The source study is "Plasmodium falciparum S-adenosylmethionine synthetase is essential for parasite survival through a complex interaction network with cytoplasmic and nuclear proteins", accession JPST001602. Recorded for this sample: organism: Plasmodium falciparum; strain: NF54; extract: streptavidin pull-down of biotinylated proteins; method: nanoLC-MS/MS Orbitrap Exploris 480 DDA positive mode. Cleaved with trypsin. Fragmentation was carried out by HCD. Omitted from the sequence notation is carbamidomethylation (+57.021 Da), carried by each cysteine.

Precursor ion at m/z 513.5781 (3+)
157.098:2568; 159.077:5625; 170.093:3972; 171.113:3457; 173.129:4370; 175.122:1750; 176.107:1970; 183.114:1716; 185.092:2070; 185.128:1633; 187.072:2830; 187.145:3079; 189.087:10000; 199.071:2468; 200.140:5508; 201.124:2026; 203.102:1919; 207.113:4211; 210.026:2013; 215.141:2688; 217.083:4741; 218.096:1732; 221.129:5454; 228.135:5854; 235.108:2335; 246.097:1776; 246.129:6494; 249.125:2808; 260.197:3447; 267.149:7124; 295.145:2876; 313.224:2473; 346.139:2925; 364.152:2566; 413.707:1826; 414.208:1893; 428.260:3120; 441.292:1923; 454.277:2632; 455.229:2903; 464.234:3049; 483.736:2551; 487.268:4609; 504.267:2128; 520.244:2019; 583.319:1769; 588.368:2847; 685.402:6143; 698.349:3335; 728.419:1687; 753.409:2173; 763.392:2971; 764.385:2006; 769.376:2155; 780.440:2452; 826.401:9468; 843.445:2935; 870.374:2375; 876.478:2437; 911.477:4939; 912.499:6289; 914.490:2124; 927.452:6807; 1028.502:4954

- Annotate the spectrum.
  189.087,a2
199.071,b2-H2O
217.083,b2
260.197,y2
346.139,b3-H2O
364.152,b3
413.707,y8++
414.208,y8++ 13C
454.277,y4
455.229,y9-H2O++
464.234,y9++
583.319,y5
698.349,y6
769.376,y7
826.401,y8
927.452,y9
1028.502,y10

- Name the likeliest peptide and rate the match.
  DTFFTTGADEHGLK
Match confidence: 99%

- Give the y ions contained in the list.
  y2, y4, y5, y6, y7, y8, y9 and y10.

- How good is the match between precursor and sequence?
  With a calculated m/z of 513.5756, the error comes to +4.9 ppm.

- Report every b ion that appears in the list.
  b2 and b3.